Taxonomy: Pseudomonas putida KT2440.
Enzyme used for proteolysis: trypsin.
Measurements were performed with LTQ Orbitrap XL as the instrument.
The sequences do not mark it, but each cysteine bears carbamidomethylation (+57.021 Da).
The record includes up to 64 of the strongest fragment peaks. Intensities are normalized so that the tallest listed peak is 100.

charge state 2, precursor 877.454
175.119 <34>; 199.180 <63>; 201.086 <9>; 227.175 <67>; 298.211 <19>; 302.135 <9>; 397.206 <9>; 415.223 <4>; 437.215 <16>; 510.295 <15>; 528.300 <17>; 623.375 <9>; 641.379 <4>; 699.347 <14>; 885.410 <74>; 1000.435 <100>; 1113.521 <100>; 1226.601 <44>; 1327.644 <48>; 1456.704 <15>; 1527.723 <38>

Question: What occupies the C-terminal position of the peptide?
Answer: Arginine, R.

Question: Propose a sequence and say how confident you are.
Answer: LLAETLLDGEYVFDR
Confidence: secure

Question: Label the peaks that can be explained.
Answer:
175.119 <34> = y1; 199.180 <63> = a2; 201.086 <9> = int AE; 227.175 <67> = b2; 298.211 <19> = b3; 302.135 <9> = int AET; 397.206 <9> = ?; 415.223 <4> = ?; 437.215 <16> = y3; 510.295 <15> = b5-H2O; 528.300 <17> = b5; 623.375 <9> = b6-H2O; 641.379 <4> = b6; 699.347 <14> = y5; 885.410 <74> = y7; 1000.435 <100> = y8; 1113.521 <100> = y9; 1226.601 <44> = y10; 1327.644 <48> = y11; 1456.704 <15> = y12; 1527.723 <38> = y13

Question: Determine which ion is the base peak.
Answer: m/z 1113.521 is y9: the last 9 residues (LDGEYVFDR), charge 1+.

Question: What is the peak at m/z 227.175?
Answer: At m/z 227.175 the ion is b2, which denotes the first 2 residues (LL), charge 1+.

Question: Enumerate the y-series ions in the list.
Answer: y1, y3, y5, y7, y8, y9, y10, y11, y12 and y13.

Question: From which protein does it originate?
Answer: Probable cytosol aminopeptidase (pepA, Q88P73), residues 129 to 143.